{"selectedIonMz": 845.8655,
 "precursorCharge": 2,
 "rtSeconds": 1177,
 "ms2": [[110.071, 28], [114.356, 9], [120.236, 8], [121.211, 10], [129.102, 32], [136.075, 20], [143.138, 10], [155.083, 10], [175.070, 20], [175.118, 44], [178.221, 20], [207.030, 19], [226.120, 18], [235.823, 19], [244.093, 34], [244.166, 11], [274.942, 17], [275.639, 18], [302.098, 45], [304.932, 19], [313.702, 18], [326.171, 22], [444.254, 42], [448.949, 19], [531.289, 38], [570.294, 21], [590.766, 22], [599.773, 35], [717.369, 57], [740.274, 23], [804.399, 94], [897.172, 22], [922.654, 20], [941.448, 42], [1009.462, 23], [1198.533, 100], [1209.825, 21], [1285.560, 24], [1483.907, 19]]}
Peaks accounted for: 175.118 = y1; 444.254 = y4; 531.289 = y5; 717.369 = y6; 804.399 = y7; 941.448 = y8; 1198.533 = y10; 599.773 = y10^2+; 1285.560 = y11; 175.070 = b2; 590.766 = y10-H2O^2+; 244.093 = b3-H2O; 110.071 = imm. H
Assignment: SSSGSSPC[Carbamidomethyl]HSWSPATR
Probability: 99%
Elemental formula: C68H103N23O26S; Calculated mass: 1689.7165 Da; Backbone bonds with an ion: 9 of 15; Precursor neutral mass: 1689.716 Da

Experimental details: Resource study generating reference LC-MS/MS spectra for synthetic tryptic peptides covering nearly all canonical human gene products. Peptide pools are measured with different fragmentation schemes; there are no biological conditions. Experimental condition: run type: standard. Acquired with HCD fragmentation. The peptides are synthetic standards.